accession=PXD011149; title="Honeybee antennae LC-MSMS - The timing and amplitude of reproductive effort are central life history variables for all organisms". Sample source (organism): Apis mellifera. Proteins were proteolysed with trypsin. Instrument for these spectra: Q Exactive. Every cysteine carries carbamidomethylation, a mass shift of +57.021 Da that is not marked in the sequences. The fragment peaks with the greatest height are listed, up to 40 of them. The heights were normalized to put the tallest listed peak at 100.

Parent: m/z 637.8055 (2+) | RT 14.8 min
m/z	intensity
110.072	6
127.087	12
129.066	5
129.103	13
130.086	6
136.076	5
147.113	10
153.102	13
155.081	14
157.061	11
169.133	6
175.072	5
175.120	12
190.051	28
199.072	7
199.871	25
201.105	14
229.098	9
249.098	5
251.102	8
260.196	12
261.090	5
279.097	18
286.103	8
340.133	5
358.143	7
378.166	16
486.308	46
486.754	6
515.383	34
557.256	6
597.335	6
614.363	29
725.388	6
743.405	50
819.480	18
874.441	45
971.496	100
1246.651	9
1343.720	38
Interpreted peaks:
175.120  y1
486.308  y4
614.363  y5
743.405  y6
874.441  y7
971.496  y8
175.072  b2
597.335  y5-NH3
725.388  y6-H2O
157.061  b2-H2O
286.103  b3-H2O
261.090  int. ME
340.133  int. EPM-H2O
358.143  int. EPM
Best candidate: SSEPMEQPITR
Posterior probability: 0.99
Other candidates: nothing close
Modifications: none; Formula: C52H87N15O20S; Error: -0.6 ppm; Bonds covered: 7 of 10; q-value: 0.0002; Protein match: mRNA export factor (409169, A0A7M7GK64); Location: 297-307